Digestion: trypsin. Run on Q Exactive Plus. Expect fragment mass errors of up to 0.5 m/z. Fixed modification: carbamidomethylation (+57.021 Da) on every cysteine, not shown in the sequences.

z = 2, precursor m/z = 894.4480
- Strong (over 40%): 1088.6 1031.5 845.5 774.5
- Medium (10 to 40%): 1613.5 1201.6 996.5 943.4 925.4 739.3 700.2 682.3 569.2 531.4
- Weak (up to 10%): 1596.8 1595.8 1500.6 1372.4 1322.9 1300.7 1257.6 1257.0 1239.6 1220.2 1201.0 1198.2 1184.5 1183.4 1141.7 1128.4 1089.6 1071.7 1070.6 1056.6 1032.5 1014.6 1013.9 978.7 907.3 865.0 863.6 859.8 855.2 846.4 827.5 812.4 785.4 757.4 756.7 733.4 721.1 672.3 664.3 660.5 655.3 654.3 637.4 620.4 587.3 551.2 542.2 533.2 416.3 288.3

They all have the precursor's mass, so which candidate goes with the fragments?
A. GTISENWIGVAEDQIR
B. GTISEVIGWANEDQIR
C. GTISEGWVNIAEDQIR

Answer: B
In terms of matched b and y ions, the counts are 10 for A, 20 for B and 10 for C.

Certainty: 99%
Fragment ions: y2 (288.3) | y3 (416.3) | y4 (531.4) | b6-H2O (569.2) | b6 (587.3) | b7-H2O (682.3) | b8-H2O (739.3) | y6 (774.5) | y7-H2O (827.5) | y7 (845.5) | y7 isotope (846.4) | b9-H2O (925.4) | b9 (943.4) | b10-H2O (996.5) | b10 (1014.6) | y8 (1031.5) | y8 isotope (1032.5) | y9-H2O (1070.6) | y9-H2O isotope (1071.7) | y9 (1088.6) | y9 isotope (1089.6) | y10 (1201.6) | b12-H2O (1239.6) | b12 (1257.6) | y11 (1300.7) | b14 (1500.6) | b15-H2O (1595.8)